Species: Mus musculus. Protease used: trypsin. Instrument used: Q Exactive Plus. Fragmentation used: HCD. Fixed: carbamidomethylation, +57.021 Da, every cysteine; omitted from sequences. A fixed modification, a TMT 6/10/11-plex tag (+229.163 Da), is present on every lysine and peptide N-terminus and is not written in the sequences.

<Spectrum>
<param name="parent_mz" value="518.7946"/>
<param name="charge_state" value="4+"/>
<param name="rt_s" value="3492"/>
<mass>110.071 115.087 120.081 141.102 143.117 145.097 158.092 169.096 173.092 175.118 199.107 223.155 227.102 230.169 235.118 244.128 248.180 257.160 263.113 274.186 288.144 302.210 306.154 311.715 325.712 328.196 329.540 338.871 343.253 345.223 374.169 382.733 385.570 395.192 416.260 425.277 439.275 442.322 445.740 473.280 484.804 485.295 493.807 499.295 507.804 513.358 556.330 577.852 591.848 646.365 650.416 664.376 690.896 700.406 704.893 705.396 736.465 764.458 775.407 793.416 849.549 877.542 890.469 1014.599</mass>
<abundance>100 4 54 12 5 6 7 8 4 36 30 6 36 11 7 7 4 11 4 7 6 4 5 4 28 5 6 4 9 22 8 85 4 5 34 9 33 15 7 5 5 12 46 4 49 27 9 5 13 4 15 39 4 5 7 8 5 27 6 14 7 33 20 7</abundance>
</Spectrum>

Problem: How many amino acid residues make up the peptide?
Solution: Residue count: 17.

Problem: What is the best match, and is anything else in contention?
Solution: LVAHNLHPAPEFTAAVR
Assignment confidence: very strong, 99%

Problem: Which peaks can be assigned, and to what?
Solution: 175.118 = y_1 +R; 274.186 = y_2 +V; 345.223 = y_3 +A; 416.260 = y_4 +A; 664.376 = y_6 +FT; 793.416 = y_7 +E; 890.469 = y_8 +P; 445.740 = y_8++; 343.253 = b_1 +L; 442.322 = b_2 +V; 513.358 = b_3 +A; 650.416 = b_4 +H; 325.712 = b_4++; 764.458 = b_5 +N; 382.733 = b_5++; 877.542 = b_6 +L; 439.275 = b_6++; 1014.599 = b_7 +H; 507.804 = b_7++; 338.871 = b_7+++; 556.330 = b_8++ +P; 591.848 = b_9++ +A; 704.893 = b_11++ +PE; 158.092 = y_1-NH3; 257.160 = y_2-NH3; 328.196 = y_3-NH3; 499.295 = y_5-H2O; 646.365 = y_6-H2O; 775.407 = y_7-H2O; 736.465 = a_5; 849.549 = a_6; 141.102 = internal PA-CO; 145.097 = internal TA-CO; 169.096 = internal PA; 173.092 = internal TA; 199.107 = internal PE-CO; 227.102 = internal PE; 235.118 = internal HP; 244.128 = internal TAA; 306.154 = internal HPA; 374.169 = internal PEF; 395.192 = internal PAPE; 110.071 = imm(H); 120.081 = imm(F); 230.169 = intact tag; 705.396 = b_11++ isotope